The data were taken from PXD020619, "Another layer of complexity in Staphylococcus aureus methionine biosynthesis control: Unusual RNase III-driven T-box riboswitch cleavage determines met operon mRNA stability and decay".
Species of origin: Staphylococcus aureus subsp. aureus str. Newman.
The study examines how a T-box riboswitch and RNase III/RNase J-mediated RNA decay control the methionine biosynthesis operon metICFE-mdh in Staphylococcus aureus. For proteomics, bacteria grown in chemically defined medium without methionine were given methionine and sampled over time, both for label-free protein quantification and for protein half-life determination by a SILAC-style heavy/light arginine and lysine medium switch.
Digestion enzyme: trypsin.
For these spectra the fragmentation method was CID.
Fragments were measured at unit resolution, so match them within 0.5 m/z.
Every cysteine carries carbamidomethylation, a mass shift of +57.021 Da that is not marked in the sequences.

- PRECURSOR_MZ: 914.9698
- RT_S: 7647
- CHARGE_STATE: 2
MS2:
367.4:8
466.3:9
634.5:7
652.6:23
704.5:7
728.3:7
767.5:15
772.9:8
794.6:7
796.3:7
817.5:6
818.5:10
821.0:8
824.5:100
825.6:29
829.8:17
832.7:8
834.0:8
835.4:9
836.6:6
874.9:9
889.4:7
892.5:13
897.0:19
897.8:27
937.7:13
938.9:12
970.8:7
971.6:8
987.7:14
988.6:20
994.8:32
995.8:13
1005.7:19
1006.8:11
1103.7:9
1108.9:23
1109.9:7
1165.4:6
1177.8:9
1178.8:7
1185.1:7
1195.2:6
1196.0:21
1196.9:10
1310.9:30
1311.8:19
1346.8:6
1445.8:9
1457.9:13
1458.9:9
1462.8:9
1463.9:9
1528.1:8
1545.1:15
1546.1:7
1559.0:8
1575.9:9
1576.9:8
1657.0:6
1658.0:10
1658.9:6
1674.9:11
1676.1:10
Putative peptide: GNISFDSNGIGDWVIVK[+8.0142] [very high]
Modified residues: a heavy SILAC label on K17; Chemical formula: C76[13C]6H125N19[15N]2O26; Calculated monoisotopic mass: 1827.9247 Da; Precursor mass error: +0.2 ppm; Share of listed intensity explained: 76%; Bond coverage: 14 of 16; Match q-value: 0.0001; Protein: Glutamate--tRNA ligase (gltX, A6QEI0); Residues: 173-189; Residues the ladder does not order: G1-N2, W13-V14
Assigned peaks: 824.5 (y7+); 994.8 (y9+); 1310.9 (y12+); 825.6 (y7+ M+1); 1108.9 (y10+); 652.6 (y5+); 1196.0 (y11+); 988.6 (b10-NH3+); 1005.7 (b10+); 1311.8 (y12+ M+1); 829.8 (y15++); 1545.1 (y14+); 767.5 (y6+); 987.7 (b10-H2O+); 1457.9 (y13+); 995.8 (y9+ M+1); 937.7 (y8+); 892.5 (b9+); 1006.8 (b10+ M+1); 1674.9 (b16+); 818.5 (b8-NH3+); 1196.9 (y11+ M+1); 1658.0 (y15+); 1575.9 (b15+); 1462.8 (b14+); 1445.8 (b14-NH3+); 1463.9 (b14+ M+1); 835.4 (b8+); 1458.9 (y13+ M+1); 1177.8 (b12+); 1559.0 (b15-NH3+); 1576.9 (b15+ M+1); 367.4 (y3+); 1528.1 (y14-NH3+); 1109.9 (y10+ M+1); 634.5 (b6+); 1546.1 (y14+ M+1); 704.5 (b7-NH3+); 1346.8 (b13-NH3+); 1658.9 (y15+ M+1); 817.5 (b8-H2O+); 1657.0 (b16-H2O+)